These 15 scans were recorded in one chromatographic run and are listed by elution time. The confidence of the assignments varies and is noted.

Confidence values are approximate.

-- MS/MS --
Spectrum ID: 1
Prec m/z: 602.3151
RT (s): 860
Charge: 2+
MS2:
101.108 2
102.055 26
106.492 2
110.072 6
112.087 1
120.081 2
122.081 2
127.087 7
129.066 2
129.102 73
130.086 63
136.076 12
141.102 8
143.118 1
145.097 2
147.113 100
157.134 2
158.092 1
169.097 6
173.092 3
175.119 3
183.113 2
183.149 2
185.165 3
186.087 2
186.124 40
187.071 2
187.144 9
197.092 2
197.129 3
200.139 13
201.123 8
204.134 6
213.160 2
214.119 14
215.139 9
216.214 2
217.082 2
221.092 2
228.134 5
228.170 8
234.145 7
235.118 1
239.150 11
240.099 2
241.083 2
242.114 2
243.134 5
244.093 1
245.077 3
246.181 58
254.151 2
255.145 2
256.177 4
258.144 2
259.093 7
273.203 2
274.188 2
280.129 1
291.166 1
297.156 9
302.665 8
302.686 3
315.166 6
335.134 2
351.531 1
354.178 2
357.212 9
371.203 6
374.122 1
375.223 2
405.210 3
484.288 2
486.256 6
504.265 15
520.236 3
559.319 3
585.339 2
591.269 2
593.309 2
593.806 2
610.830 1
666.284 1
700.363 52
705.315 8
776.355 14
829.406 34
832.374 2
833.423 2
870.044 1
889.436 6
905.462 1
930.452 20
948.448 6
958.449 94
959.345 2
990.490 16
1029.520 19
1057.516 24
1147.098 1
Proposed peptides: unknown

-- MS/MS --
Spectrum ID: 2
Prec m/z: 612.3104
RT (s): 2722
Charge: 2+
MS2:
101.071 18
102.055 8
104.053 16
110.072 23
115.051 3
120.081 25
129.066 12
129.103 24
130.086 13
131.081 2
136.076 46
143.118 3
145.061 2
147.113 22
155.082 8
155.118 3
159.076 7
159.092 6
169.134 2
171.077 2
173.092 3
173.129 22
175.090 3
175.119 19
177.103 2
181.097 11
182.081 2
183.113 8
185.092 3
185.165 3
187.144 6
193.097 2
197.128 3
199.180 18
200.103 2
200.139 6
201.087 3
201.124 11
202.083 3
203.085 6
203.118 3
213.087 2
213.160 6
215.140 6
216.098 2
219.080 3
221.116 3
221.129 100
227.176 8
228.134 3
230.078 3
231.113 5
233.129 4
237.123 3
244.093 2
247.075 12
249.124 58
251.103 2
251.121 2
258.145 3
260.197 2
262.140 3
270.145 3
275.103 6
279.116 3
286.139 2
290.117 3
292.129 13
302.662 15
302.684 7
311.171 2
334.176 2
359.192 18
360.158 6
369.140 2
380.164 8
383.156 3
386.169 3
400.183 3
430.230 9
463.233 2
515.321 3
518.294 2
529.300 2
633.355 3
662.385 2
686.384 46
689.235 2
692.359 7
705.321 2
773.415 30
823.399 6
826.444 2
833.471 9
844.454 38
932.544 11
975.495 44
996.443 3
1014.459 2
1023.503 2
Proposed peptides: unknown

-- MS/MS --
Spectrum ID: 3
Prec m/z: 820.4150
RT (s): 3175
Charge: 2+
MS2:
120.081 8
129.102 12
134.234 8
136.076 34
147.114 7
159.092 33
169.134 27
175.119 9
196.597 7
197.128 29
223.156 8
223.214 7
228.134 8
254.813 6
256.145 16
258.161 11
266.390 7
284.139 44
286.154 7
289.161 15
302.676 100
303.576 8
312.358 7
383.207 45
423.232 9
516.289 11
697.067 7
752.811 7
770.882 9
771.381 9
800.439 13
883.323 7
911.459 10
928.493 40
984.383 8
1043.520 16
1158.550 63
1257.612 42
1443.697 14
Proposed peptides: no reliable match

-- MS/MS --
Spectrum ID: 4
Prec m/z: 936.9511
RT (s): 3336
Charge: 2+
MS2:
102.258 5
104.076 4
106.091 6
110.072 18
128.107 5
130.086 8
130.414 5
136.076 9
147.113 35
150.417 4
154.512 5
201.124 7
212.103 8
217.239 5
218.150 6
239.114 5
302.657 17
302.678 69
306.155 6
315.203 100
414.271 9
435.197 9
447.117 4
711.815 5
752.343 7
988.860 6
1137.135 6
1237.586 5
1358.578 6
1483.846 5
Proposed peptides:
1. VTPAHELEDGMDYVPAK as its M+1 isotope (strong, 90%)
PTMs: none
Formula: C82H126N20O28S
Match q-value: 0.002
Stretches of unproven order: V1-T2, P3-A4, H5-E6, L7-Y13
Peak labels:
110.072 Imm-H
130.086 y(1)-NH3
136.076 Imm-Y
147.113 y(1)
201.124 b(2)
218.150 y(2)
306.155 internal PAH
315.203 y(3)
414.271 y(4)
435.197 internal PAHE
752.343 y(13)²⁺
1237.586 y(11)

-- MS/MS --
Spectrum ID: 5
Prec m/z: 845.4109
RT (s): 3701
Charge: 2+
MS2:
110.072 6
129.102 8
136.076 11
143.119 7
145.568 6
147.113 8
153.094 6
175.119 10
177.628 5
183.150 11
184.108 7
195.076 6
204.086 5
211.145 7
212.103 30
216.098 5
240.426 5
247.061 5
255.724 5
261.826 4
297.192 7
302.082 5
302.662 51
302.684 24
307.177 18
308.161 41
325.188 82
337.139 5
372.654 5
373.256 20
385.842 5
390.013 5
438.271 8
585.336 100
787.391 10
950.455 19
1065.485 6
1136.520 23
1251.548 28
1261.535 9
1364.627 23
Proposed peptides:
1. NPIIDADYSDPDVVR as its M+1 isotope (very strong, 99%)
PTMs: none
Formula: C73H113N19O27
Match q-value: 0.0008
Stretches of unproven order: N1-P2, S9-D10, P11-D12
Peak labels:
136.076 Imm-Y
175.119 y(1)
183.150 internal PI-CO
184.108 a(2)
195.076 b(2)-NH3
211.145 internal PI
212.103 b(2)
297.192 a(3)
307.177 b(3)-H2O
308.161 b(3)-NH3
325.188 b(3)
373.256 y(3)
438.271 b(4)
585.336 y(5)
787.391 y(7)
950.455 y(8)
1065.485 y(9)
1136.520 y(10)
1251.548 y(11)
1364.627 y(12)

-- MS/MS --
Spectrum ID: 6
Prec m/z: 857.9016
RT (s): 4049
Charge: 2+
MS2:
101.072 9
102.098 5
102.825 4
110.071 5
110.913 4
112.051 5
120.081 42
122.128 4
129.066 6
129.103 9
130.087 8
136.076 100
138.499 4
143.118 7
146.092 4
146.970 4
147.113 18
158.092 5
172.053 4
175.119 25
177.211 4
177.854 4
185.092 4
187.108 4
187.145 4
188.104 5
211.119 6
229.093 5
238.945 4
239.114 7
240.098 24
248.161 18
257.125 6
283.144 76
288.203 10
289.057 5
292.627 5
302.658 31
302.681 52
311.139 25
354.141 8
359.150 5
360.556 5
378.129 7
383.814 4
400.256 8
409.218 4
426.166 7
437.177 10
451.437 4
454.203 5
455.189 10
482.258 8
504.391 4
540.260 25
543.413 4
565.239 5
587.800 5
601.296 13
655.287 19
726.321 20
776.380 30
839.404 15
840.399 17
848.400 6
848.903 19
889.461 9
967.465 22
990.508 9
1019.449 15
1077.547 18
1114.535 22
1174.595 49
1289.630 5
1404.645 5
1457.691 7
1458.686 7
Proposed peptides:
1. YFDDPSTITED[+14.0157]EIR (weak, 45%)
2. YFDDPSTITE[+14.0157]DEIR (very weak, 20%)
3. YFDDPSTITEDE[+14.0157]IR (very weak, 20%)
Peak labels for the leading candidate:
120.081 Imm-F
136.076 Imm-Y
158.092 y(1)-NH3
175.119 y(1)
185.092 internal PS
283.144 a(2)
288.203 y(2)
311.139 b(2)
378.129 internal FDD
426.166 b(3)
587.800 y(10)²⁺
776.380 y(6)
889.461 y(7)
990.508 y(8)
1077.547 y(9)
1174.595 y(10)
1289.630 y(11)
1404.645 y(12)

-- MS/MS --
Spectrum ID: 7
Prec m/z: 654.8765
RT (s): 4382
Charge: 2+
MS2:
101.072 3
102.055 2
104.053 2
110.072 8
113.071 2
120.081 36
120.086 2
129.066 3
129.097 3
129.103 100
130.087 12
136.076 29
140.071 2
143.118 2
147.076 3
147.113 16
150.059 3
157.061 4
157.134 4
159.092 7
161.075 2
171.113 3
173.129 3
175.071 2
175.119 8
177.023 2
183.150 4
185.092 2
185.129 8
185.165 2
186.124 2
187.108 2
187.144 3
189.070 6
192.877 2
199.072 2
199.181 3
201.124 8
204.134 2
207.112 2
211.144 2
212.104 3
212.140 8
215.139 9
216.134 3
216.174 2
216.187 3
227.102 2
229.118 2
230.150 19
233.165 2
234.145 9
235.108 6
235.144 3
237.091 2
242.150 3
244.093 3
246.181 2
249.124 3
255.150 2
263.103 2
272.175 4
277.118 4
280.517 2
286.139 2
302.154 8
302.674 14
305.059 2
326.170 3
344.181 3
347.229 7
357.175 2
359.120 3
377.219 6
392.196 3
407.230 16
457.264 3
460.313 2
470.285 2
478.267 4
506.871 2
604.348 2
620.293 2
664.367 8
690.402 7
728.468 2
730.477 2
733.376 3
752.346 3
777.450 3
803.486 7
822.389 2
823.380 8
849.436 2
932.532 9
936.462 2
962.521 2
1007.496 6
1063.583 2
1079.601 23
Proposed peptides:
1. KTFISE[+14.0157]EILSK (weak, 45%)
2. KTFISEE[+14.0157]ILSK (weak, 45%)
Peak labels for the leading candidate:
102.055 Imm-E
120.081 Imm-F
129.103 y(1)-H2O
130.087 y(1)-NH3
147.113 y(1)
212.140 b(2)-H2O
216.134 y(2)-H2O
230.150 b(2)
234.145 y(2)
326.170 internal ISE[+14.0157]-H2O
344.181 internal ISE[+14.0157]
347.229 y(3)
377.219 b(3)
460.313 y(4)
849.436 b(7)
932.532 y(8)
962.521 b(8)
1079.601 y(9)

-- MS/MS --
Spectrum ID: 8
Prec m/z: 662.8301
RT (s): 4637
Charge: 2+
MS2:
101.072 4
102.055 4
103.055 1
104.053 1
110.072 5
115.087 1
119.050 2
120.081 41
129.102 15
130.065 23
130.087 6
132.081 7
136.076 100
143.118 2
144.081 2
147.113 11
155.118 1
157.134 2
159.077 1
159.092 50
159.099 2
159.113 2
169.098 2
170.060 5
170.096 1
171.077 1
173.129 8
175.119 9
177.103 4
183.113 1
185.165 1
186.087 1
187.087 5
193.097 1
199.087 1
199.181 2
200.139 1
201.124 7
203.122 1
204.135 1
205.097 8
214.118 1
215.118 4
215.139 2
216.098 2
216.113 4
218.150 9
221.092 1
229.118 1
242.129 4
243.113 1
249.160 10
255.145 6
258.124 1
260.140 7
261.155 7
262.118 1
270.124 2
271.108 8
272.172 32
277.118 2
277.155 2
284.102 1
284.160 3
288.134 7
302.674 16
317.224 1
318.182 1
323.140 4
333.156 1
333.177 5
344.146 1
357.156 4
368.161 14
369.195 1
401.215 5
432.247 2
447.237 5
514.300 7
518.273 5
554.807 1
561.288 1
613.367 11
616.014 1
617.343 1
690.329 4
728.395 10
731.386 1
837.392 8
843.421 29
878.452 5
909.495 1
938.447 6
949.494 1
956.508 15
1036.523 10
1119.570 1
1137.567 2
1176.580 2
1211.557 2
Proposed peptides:
1. WTSAFNVAWNK as its M+1 isotope (very strong, 99%)
PTMs: none
Formula: C63H86N16O16
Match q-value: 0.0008
Stretches of unproven order: none
Peak labels:
120.081 Imm-F
129.102 y(1)-H2O
130.087 y(1)-NH3
147.113 y(1)
159.092 Imm-W
260.140 a(2)
261.155 y(2)
270.124 b(2)-H2O
288.134 b(2)
333.156 internal AFN
357.156 b(3)-H2O
447.237 y(3)
518.273 y(4)
617.343 y(5)
731.386 y(6)
878.452 y(7)
949.494 y(8)
1036.523 y(9)
1119.570 y(10)-H2O
1137.567 y(10)

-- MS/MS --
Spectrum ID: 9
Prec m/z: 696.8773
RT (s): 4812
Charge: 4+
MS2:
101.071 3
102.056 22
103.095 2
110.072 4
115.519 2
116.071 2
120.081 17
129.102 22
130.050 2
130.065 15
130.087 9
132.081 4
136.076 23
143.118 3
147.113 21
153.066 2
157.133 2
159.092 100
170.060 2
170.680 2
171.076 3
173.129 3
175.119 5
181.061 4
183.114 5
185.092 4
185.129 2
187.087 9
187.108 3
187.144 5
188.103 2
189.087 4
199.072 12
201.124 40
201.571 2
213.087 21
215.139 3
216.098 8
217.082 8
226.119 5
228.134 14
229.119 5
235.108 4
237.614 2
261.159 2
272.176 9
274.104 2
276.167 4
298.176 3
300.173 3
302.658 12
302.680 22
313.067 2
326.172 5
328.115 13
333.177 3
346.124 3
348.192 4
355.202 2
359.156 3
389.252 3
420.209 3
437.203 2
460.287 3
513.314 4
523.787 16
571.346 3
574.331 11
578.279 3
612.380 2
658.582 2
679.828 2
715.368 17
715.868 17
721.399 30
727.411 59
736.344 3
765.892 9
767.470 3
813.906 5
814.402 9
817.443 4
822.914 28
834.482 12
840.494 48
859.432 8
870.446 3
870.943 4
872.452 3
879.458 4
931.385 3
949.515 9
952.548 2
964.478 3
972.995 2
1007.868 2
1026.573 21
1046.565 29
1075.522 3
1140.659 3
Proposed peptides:
1. RLVSGVDIWLNTPTRPLEASGTSGEK as its M+1 isotope (very strong, 99%)
PTMs: none
Formula: C121H199N35O40
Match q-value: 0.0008
Stretches of unproven order: R1-G5, P13-R15, P16-E18, A19-S20, G21-T22, G24-E25
Peak labels:
102.056 Imm-E
129.102 y(1)-H2O
130.087 y(1)-NH3
147.113 y(1)
159.092 Imm-W
216.098 internal ASG
274.104 internal SGE
333.177 y(3)
355.202 b(7)-H2O²⁺
359.156 internal SGVD
420.209 y(4)
513.314 b(5)
578.279 y(6)
612.380 b(6)
715.368 y(14)²⁺
715.868 y(14)²⁺+i
727.411 b(7)
736.344 y(8)
765.892 y(15)²⁺
813.906 y(16)-H2O²⁺
814.402 y(16)-NH3²⁺
822.914 y(16)²⁺
840.494 b(8)
870.446 y(17)-H2O²⁺
870.943 y(17)-NH3²⁺
879.458 y(17)²⁺
1026.573 b(9)
1075.522 y(11)

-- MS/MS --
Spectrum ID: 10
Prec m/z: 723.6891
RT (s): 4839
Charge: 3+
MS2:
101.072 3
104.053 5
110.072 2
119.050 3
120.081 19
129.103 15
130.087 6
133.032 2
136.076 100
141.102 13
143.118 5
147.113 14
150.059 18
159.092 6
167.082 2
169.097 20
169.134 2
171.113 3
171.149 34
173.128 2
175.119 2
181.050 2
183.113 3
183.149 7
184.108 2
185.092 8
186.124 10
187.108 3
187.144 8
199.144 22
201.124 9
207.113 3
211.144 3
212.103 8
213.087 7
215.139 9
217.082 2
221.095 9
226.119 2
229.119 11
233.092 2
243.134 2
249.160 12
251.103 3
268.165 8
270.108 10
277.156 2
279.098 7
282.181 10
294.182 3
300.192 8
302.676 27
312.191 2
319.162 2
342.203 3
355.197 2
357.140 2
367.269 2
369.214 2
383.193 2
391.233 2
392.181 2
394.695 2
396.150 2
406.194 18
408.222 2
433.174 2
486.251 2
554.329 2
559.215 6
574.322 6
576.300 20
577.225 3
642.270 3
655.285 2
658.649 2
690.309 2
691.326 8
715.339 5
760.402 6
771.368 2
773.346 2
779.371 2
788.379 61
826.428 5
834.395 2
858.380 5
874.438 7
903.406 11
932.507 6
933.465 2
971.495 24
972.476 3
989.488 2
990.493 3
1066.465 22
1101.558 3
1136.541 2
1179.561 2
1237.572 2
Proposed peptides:
1. VVTISGPDGYIYDPDGISGDK as its M+1 isotope (very strong, 99%)
PTMs: none
Formula: C96H146N22O35
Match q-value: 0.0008
Stretches of unproven order: I4-G9, G16-I17, G19-D20
Peak labels:
129.103 y(1)-H2O
130.087 y(1)-NH3
136.076 Imm-Y
143.118 internal GI-CO
147.113 y(1)
171.113 internal GI
171.149 a(2)
173.128 internal VT-CO
183.113 internal VT-H2O
185.092 internal PD-CO
187.144 internal TI-CO
199.144 b(2)
201.124 internal VT
213.087 internal PD
215.139 internal TI
249.160 internal YI-CO
251.103 internal YD-CO
270.108 internal GPD
277.156 internal YI
279.098 internal YD
282.181 b(3)-H2O
300.192 b(3)
319.162 y(3)
355.197 internal ISGP
357.140 internal SGPD
383.193 internal PDGI
392.181 internal IYD
394.695 y(8)²⁺
406.194 y(4)
433.174 internal PDGY
576.300 y(6)
691.326 y(7)
788.379 y(8)
826.428 b(9)
903.406 y(9)
989.488 b(10)
990.493 b(10)+i
1066.465 y(10)
1179.561 y(11)

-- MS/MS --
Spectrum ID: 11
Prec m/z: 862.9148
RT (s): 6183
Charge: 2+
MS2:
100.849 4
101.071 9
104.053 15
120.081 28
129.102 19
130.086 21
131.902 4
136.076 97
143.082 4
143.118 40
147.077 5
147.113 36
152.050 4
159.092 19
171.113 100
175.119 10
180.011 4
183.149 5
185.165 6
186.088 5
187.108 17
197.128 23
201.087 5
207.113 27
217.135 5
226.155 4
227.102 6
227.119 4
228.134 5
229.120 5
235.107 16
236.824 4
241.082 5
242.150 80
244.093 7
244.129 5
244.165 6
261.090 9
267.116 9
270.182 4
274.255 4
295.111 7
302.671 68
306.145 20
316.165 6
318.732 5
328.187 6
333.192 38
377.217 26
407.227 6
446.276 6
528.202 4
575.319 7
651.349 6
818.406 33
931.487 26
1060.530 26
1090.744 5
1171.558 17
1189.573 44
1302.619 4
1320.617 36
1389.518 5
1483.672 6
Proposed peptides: no confident match

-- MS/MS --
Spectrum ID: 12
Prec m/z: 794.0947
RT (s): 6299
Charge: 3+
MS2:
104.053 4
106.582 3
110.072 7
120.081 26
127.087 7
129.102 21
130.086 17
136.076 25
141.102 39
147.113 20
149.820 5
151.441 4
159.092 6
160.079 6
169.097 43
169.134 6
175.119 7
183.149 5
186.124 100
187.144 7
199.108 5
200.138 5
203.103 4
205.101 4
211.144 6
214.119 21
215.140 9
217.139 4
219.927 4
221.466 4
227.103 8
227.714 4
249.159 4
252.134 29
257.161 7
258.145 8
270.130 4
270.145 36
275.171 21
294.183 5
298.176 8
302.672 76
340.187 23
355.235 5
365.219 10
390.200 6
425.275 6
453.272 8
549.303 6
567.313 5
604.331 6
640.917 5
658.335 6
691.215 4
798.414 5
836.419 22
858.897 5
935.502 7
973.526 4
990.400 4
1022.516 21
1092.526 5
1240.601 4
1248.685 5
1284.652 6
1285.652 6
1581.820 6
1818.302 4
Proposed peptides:
1. NVPATITTPLSPDHLFATIDQK as its M+1 isotope (strong, 90%)
PTMs: none
Formula: C107H171N27O34
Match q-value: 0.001
Stretches of unproven order: N1-V2, P3-T8, P9-S11, P12-H14, L15-A17, T18-I19
Peak labels:
110.072 Imm-H
120.081 Imm-F
129.102 y(1)-H2O
130.086 y(1)-NH3
141.102 internal PA-CO
147.113 y(1)
169.097 internal PA
183.149 internal PL-CO
186.124 a(2)
187.144 internal TI-CO
199.108 internal TP
203.103 internal TT
211.144 internal PL
214.119 b(2)
215.140 internal TI
252.134 internal PAT-H2O
257.161 y(2)-H2O
258.145 y(2)-NH3
270.145 internal PAT
275.171 y(2)
298.176 internal PLS
302.672 y(5)²⁺
390.200 y(3)
604.331 y(5)
658.335 y(6)-NH3
935.502 y(8)
1284.652 y(11)
1285.652 y(11)+i
1581.820 y(14)

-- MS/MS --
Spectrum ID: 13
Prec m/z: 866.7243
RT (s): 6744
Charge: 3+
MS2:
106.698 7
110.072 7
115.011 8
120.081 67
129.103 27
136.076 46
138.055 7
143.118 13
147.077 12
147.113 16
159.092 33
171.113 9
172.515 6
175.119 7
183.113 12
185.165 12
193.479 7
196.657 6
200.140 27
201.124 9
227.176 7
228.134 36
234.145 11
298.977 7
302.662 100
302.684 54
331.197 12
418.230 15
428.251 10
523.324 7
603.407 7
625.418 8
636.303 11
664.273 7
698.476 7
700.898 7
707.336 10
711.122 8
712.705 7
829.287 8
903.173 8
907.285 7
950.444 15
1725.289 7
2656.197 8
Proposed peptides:
1. QVTVIPEGDDADEFMGWASMSPSK as its M+1 isotope (strong, 90%)
PTMs: none
Formula: C112H169N27O40S2
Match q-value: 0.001
Stretches of unproven order: Q1-V2, T3-V4, I5-M15, G16-W17, S19-M20
Peak labels:
120.081 Imm-F
129.103 y(1)-H2O
147.113 y(1)
159.092 Imm-W
200.140 a(2)
228.134 b(2)
234.145 y(2)
331.197 y(3)
418.230 y(4)
428.251 b(4)
523.324 b(5)-H2O
636.303 y(6)
707.336 y(7)
950.444 y(9)

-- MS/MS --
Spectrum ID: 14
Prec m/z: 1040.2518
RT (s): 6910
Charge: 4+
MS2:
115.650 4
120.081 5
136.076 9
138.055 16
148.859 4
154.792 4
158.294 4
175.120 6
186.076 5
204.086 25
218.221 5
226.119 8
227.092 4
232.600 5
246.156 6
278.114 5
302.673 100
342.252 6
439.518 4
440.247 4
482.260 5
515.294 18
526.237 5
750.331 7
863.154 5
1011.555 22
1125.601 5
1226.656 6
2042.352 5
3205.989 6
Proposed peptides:
1. IDQTYEPGDVIPGGFMGSYGTYGGEPQLTNPTGLQPATAR as its M+2 isotope (weak, 60%)
Peak labels:
120.081 Imm-F
136.076 Imm-Y
175.120 y(1)
246.156 y(2)
278.114 internal YGG
440.247 internal PQLT
482.260 internal PGDVI
515.294 y(5)
750.331 b(6)
1011.555 y(10)
1125.601 y(11)
1226.656 y(12)

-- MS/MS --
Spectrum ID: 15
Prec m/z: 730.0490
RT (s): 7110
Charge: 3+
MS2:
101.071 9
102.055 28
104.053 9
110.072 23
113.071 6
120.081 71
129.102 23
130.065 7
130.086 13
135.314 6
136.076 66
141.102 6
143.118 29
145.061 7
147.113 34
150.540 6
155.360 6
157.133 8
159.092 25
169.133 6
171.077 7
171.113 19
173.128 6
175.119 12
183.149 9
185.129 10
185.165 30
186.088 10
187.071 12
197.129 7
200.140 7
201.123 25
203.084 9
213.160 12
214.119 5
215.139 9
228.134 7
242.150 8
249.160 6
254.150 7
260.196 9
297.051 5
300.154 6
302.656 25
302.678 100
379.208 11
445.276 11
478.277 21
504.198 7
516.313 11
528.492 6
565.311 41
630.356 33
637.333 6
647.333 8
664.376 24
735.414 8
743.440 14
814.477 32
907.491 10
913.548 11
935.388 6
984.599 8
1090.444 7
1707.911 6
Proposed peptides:
1. SGETEDATIADIAVALNAGQIK as its M+1 isotope (very strong, 99%)
PTMs: none
Formula: C92H155N25O36
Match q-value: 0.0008
Stretches of unproven order: S1-G2, E3-E5, D6-D11, I12-A13, G19-Q20
Peak labels:
101.071 Imm-Q
102.055 Imm-E
129.102 y(1)-H2O
130.086 y(1)-NH3
145.061 b(2)
147.113 y(1)
260.196 y(2)
445.276 y(4)
504.198 b(5)
516.313 y(5)
630.356 y(6)
743.440 y(7)
814.477 y(8)
913.548 y(9)
1090.444 b(11)

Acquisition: Methodological study of metaproteomics on mouse faeces, assessing sample preparation (with or without low speed centrifugation to remove debris) and data analysis strategies such as metagenome-derived versus single-organism databases and one- versus two-step searches. Metaproteome results are compared with metagenome taxonomy and function. Faecal microbial cells extracted in phosphate/Tween buffer, SDS lysis with bead beating, acetone/methanol precipitation, LysC/trypsin digestion, C18 StageTips; EASY-nLC 1200 with 20 cm C18 column, 113 min gradient, Q Exactive HF top-12 DDA with HCD. Sample details: organism: mouse gut metagenome; material: faeces. Enzyme used for proteolysis: trypsin. Spectra from Q Exactive HF, fragmentation method HCD.